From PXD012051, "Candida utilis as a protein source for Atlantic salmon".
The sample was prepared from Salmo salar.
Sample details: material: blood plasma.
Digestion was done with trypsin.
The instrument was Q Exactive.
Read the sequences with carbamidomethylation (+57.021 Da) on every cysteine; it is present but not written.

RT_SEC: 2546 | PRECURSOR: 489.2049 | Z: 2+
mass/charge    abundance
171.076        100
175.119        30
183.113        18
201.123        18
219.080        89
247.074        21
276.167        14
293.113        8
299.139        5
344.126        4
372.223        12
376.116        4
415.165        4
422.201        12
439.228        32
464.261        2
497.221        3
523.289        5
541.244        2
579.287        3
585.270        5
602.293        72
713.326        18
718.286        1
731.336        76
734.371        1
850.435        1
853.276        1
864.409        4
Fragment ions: a2 = 219.080, y5 = 731.336, y4 = 602.293, y3 = 439.228, y1 = 175.119, b2 = 247.074, y5-H2O = 713.326, y2 = 276.167, y3-NH3 = 422.201, internal EY = 293.113, y4-NH3 = 585.270, b3 = 376.116
Suggested sequence: DMEYYTR (confident, 99%)
Molecular formula: C42H60N10O15S | Mass error: -0.8 ppm | Explained intensity: 68% | Cleavages seen: 5 of 6 | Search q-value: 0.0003 | Protein match: EGF-like domain-containing protein (LOC106606371, A0A1S3S0Q1) | Organism: Salmo salar | Observed mass: 976.395 Da